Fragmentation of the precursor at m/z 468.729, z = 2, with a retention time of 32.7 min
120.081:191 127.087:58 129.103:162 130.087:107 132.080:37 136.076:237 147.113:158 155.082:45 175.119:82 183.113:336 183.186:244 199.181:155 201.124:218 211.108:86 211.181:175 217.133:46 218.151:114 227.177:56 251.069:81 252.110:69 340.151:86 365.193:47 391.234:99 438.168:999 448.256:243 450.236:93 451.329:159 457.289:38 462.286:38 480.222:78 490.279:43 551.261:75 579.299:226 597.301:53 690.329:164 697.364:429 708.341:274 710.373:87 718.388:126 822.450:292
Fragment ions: 147.113 (y1 +K), 391.234 (y3 +PF), 448.256 (y4 +G), 579.299 (y5 +M), 708.341 (y6 +E), 129.103 (y1-H2O), 130.087 (y1-NH3), 690.329 (y6-H2O), 211.108 (b2-H2O), 340.151 (b3-H2O), 201.124 (a2), 120.081 (F immonium)
Top candidate: EVEMGPFK - confident
PTMs: none | Calculated monoisotopic mass: 935.4423 Da | Backbone bonds with an ion: 5 of 7

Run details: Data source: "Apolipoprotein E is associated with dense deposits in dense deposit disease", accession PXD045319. Sample species: Homo sapiens. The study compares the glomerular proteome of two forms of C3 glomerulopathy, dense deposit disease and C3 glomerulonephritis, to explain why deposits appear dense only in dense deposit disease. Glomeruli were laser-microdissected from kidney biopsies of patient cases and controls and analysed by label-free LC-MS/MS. Sample conditions: material: laser-microdissected glomeruli (FFPE kidney biopsy). enzyme=trypsin.